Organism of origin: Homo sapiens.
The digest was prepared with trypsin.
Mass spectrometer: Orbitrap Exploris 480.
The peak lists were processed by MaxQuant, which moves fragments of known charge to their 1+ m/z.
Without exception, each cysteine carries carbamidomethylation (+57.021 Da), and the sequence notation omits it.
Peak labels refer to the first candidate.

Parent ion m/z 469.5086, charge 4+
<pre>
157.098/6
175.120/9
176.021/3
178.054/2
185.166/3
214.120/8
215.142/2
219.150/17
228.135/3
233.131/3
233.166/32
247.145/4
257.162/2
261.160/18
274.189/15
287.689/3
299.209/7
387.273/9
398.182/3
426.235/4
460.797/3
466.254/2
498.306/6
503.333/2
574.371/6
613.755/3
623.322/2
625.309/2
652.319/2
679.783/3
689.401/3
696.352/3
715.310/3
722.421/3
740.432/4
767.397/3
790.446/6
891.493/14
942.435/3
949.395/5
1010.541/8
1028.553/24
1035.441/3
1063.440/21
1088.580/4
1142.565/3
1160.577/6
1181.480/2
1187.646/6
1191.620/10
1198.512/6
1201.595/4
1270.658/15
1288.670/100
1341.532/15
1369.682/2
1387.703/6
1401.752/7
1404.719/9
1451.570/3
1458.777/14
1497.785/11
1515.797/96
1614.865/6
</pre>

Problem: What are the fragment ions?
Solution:
503.33 y4
574.37 y5 +A
287.69 y5^2
689.40 y6 +D
790.45 y7 +T
891.49 y8 +T
1028.55 y9 +H
1191.62 y10 +Y
1288.67 y11 +P
1401.75 y12 +L
1458.78 y13 +G
1515.80 y14 +G
1614.87 y15 +V
261.16 b2 +IF
1010.54 y9-H2O
1270.66 y11-H2O
1497.79 y14-H2O
233.17 a2
157.10 internal VG
214.12 internal VGG
219.15 internal FV-CO
228.14 internal GGL
247.15 internal FV
398.18 internal PYH
715.31 internal PYHTTD

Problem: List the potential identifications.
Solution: IFVGGLPYHTTDASLRK [firm]

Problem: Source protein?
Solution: RNA-binding protein 24 (RBM24, Q9BX46), residues 13 to 29 (shared; other genes: 1).

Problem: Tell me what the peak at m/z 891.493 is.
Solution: The peak at m/z 891.493 is the ion y8, which here means the last 8 residues (TTDASLRK), charge 1+.